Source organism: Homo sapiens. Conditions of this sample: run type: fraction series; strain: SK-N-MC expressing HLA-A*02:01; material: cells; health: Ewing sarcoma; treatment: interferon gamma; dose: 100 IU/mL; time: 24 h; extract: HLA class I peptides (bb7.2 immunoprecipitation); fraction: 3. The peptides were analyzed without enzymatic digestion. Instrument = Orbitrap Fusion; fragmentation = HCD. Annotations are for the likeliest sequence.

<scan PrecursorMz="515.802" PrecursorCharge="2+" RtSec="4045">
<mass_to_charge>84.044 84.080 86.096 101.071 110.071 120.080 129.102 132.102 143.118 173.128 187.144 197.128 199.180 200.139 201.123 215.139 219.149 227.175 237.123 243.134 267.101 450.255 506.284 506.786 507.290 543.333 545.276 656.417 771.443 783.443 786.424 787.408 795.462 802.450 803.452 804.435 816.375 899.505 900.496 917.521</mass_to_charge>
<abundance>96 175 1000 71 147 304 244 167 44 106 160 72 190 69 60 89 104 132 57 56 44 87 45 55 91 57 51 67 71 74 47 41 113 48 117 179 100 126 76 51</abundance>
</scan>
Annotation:
ion	m/z
y1 +I	132.102
y7	804.435
y8 +L	917.521
b2 +IL	227.175
b5 +KGM	543.333
b6 +I	656.417
b7 +D	771.443
b8 +Q	899.505
b8^2+	450.255
y2-NH3	243.134
y7-H2O	786.424
y7-NH3	787.408
y8-NH3	900.496
a2	199.180
precursor-NH3^2+	507.290
imm(Q-NH3)	84.044
imm(K-NH3)	84.080
imm(L/I)	86.096
imm(Q)	101.071
Proposed peptide: ILKGMIDQI
Conf.: 99%
Alternative assignments: none in contention
PTMs: none | Chemical formula: C46H83N11O13S | Theoretical neutral mass: 1029.5893 Da | Share of listed intensity explained: 57% | Backbone bonds with an ion: 6 of 8 | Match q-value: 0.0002 | Observed mass: 1029.589 Da